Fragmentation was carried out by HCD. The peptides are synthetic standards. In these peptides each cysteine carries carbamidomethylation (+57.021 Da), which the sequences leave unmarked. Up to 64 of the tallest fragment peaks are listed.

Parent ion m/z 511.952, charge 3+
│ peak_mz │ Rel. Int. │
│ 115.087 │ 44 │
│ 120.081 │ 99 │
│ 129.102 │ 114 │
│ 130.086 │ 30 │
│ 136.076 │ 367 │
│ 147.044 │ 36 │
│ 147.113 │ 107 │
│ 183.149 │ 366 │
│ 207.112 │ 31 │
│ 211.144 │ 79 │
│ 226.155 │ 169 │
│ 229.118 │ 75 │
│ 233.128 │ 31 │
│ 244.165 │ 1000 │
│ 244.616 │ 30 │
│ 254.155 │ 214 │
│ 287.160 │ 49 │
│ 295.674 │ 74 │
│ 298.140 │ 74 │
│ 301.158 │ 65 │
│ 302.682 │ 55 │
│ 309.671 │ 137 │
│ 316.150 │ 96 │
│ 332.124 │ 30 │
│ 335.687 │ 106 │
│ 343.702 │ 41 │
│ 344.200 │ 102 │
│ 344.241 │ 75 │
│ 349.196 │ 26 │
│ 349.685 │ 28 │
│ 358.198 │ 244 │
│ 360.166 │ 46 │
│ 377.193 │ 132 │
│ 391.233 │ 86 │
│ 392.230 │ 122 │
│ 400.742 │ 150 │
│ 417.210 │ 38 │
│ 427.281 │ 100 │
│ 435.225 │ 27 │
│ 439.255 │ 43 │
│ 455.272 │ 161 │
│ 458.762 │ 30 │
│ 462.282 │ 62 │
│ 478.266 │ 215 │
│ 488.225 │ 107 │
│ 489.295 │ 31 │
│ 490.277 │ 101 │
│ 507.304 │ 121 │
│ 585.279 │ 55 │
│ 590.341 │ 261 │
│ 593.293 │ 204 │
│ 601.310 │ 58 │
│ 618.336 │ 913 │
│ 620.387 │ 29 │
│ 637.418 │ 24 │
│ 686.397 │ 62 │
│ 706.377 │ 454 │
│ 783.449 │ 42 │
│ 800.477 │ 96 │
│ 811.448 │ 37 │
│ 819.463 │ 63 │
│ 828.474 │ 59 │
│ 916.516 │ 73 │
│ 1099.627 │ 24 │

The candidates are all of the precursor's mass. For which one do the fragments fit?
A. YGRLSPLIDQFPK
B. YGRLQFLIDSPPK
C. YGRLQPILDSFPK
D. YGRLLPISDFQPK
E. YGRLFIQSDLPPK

It is C, YGRLQPILDSFPK. b and y ion matches: 5 for A, 8 for B, 15 for C, 4 for D and 4 for E.

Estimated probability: 0.99
Annotation: y2 = 244.165; b5 = 618.336; y6 = 706.377; imm Y = 136.076; int(PI-CO) = 183.149; a5 = 590.341; b6++ = 358.198; y4 = 478.266; y5 = 593.293; y2-H2O = 226.155; int(GRLQ) = 455.272; b5++ = 309.671; b3 = 377.193; y1-H2O = 129.102; y1 = 147.113; b4 = 490.277; imm F = 120.081; a7 = 800.477; int(LDS) = 316.150; y3 = 391.233; int(PI) = 211.144; int(LD) = 229.118; int(LDS-H2O) = 298.140; y8 = 916.516; b5-NH3++ = 301.158; y7 = 819.463; a4 = 462.282; b7 = 828.474; b5-NH3 = 601.310; b3-NH3 = 360.166; int(PILD) = 439.255; b7-NH3 = 811.448; y1-NH3 = 130.086; y8++ = 458.762; b6-NH3++ = 349.685; a3 = 349.196